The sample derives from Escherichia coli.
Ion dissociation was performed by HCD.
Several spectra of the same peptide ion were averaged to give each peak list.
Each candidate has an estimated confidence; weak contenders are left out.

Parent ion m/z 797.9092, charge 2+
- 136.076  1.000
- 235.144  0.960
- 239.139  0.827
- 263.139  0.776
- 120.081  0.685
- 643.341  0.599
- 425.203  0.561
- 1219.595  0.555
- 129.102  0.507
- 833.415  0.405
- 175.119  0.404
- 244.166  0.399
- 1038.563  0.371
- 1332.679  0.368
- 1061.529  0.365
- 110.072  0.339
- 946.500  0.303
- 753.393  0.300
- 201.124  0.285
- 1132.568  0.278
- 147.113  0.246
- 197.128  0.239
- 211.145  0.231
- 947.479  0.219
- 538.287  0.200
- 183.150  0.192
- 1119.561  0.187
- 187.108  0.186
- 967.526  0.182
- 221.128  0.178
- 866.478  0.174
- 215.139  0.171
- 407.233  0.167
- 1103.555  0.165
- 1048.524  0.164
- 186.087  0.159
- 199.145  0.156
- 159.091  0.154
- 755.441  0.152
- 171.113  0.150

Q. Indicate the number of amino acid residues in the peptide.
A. 13 residues long.

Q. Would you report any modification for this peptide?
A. Reportable modification: yes; oxidation to kynurenine on W8.

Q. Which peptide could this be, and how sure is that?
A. YVLSADIW(kyn)PELER
Confidence: 99%

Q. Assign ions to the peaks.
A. 175.119: y1 | 643.341: y5 | 833.415: y6 | 946.500: y7 | 1061.529: y8 | 1132.568: y9 | 1219.595: y10 | 1332.679: y11 | 263.139: b2 | 235.144: a2 | 201.124: LS internal | 136.076: imm(Y) | 159.091: imm(W)